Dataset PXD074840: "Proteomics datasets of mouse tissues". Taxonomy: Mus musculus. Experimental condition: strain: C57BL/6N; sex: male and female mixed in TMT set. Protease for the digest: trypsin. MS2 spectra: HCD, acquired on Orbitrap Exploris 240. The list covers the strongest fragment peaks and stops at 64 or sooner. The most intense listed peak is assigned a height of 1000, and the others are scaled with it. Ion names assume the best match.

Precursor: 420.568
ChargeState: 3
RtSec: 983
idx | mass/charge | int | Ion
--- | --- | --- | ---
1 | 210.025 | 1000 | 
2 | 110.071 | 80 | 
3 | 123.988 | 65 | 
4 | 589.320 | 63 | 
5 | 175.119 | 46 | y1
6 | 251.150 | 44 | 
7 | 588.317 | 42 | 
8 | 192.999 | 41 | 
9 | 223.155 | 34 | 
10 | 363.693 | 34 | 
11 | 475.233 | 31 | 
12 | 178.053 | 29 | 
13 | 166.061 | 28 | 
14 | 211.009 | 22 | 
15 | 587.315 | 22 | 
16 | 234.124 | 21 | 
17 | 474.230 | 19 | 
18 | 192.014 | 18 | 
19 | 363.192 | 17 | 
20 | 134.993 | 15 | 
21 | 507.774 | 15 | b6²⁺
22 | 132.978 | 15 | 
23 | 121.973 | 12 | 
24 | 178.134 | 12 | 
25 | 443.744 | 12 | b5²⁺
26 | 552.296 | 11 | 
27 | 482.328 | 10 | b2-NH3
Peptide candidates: {"[+229.1629]-RLEEEQAR": "90%"}
PTMs: a TMT 6/10/11-plex tag on the N-terminus
Matched intensity: 5%
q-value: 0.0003
From protein: Ensconsin (Map7, O88735)
Observed mass: 1258.682 Da